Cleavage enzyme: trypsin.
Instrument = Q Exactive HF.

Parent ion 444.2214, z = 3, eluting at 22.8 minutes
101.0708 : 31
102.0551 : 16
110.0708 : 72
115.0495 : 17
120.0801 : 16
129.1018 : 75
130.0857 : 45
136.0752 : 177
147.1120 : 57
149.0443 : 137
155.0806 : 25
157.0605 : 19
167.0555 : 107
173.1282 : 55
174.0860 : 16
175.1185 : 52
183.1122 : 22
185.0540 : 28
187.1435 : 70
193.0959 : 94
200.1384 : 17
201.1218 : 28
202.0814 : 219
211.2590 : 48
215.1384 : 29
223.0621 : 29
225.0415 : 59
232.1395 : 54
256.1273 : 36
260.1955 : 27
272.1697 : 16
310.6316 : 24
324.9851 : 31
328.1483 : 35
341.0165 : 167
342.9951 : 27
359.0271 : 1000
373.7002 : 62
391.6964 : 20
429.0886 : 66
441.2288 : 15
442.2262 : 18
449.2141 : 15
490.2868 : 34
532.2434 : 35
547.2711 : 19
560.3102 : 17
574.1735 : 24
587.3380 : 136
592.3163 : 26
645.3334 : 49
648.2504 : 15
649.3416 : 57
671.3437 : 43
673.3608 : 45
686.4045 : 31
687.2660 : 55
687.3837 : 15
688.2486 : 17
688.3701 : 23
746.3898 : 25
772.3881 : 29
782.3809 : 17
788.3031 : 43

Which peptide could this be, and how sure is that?
GYQVTHLNADGR
Posterior probability: 99%
Other contenders: -

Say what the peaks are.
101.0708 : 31 imm Q
102.0551 : 16 unknown
110.0708 : 72 imm H
115.0495 : 17 unknown
120.0801 : 16 unknown
129.1018 : 75 unknown
130.0857 : 45 unknown
136.0752 : 177 imm Y
147.1120 : 57 unknown
149.0443 : 137 unknown
155.0806 : 25 unknown
157.0605 : 19 unknown
167.0555 : 107 unknown
173.1282 : 55 unknown
174.0860 : 16 y(3)^2
175.1185 : 52 y(1)
183.1122 : 22 unknown
185.0540 : 28 unknown
187.1435 : 70 unknown
193.0959 : 94 a(2)
200.1384 : 17 unknown
201.1218 : 28 unknown
202.0814 : 219 unknown
211.2590 : 48 unknown
215.1384 : 29 unknown
223.0621 : 29 unknown
225.0415 : 59 unknown
232.1395 : 54 y(2)
256.1273 : 36 unknown
260.1955 : 27 unknown
272.1697 : 16 unknown
310.6316 : 24 unknown
324.9851 : 31 unknown
328.1483 : 35 unknown
341.0165 : 167 unknown
342.9951 : 27 unknown
359.0271 : 1000 unknown
373.7002 : 62 unknown
391.6964 : 20 y(7)^2
429.0886 : 66 unknown
441.2288 : 15 unknown
442.2262 : 18 y(8)^2
449.2141 : 15 unknown
490.2868 : 34 unknown
532.2434 : 35 y(5)
547.2711 : 19 y(10)-NH3^2
560.3102 : 17 unknown
574.1735 : 24 unknown
587.3380 : 136 unknown
592.3163 : 26 unknown
645.3334 : 49 y(6)
648.2504 : 15 unknown
649.3416 : 57 unknown
671.3437 : 43 unknown
673.3608 : 45 unknown
686.4045 : 31 unknown
687.2660 : 55 unknown
687.3837 : 15 unknown
688.2486 : 17 unknown
688.3701 : 23 unknown
746.3898 : 25 unknown
772.3881 : 29 unknown
782.3809 : 17 y(7)
788.3031 : 43 unknown

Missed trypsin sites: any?
None.

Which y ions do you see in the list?
y1, y2, y3, y5, y6, y7 and y8.

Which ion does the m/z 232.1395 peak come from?
m/z 232.1395 represents y(2), namely the last 2 residues (GR), charge 1+.